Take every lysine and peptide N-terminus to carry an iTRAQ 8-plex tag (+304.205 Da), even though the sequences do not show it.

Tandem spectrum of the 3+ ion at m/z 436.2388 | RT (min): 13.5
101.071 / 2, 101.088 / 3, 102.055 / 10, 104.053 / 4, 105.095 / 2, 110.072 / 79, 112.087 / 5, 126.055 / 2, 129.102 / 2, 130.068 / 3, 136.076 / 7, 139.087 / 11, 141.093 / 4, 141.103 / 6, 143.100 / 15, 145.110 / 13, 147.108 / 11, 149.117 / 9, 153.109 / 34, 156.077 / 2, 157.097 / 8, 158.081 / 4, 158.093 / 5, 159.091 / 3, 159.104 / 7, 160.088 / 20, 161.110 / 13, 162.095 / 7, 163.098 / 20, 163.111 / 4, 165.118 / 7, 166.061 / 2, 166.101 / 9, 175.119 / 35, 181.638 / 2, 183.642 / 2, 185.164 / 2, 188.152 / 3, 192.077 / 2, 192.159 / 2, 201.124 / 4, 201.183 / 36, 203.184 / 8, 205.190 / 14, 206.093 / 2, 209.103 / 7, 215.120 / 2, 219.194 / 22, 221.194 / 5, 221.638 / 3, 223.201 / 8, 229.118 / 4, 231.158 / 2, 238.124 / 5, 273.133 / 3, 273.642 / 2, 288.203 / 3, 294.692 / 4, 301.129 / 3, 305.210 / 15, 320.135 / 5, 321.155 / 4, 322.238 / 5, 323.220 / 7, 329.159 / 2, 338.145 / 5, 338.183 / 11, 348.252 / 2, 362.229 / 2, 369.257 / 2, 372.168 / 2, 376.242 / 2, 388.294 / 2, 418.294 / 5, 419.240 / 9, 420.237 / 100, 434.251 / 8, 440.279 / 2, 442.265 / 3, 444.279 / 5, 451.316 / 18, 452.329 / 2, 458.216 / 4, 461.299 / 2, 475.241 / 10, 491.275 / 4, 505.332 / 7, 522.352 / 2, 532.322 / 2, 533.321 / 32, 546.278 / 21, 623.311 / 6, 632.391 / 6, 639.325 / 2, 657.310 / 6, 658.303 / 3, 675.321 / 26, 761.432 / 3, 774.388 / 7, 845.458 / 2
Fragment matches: imm(E) = 102.055, imm(H) = 110.072, imm(R-NH3) = 112.087, imm(Y) = 136.076, y1-NH3 = 158.093, y1 = 175.119, int(VE-CO) = 201.124, int(AH) = 209.103, int(VE) = 229.118, y3(2+) = 238.124, int(HY-CO) = 273.133, y4(2+) = 273.642, int(HY) = 301.129, cleaved tag = 305.210, int(EAH-H2O) = 320.135, y2-NH3 = 321.155, y5-H2O(2+) = 329.159, int(EAH) = 338.145, y2 = 338.183, int(AHY) = 372.168, b1 = 420.237, y3-NH3 = 458.216, y3 = 475.241, a2 = 505.332, b2 = 533.321, y4 = 546.278, b3 = 632.391, y5-H2O = 657.310, y5 = 675.321, b4 = 761.432, y6 = 774.388
Peptide: DIVEAHYR
Match probability: 99%
Mods: only the fixed ones
Formula: C51[13C]7H91N16[15N]O17
Theoretical neutral mass: 1305.6984 Da
Precursor error: -2.9 ppm
Explained intensity: 49%
Bond coverage: 7 of 7
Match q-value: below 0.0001
Protein match: Glutamine synthetase (A0A3Q1FN34)
Protein positions: 174-181
Taxon: Acanthochromis polyacanthus
Neutral mass: 1305.695 Da

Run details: Sampled organism(s): Acanthochromis polyacanthus. Sample details: material: whole brain; time: juvenile, 5 weeks old; extract: protein, tryptic peptides, SCX fractionated; mixed channels: control and elevated CO2 (short-term, long-term, inter-generational) for sensitive and tolerant parental phenotypes. Digestion protease: trypsin. Recorded on Q Exactive HF.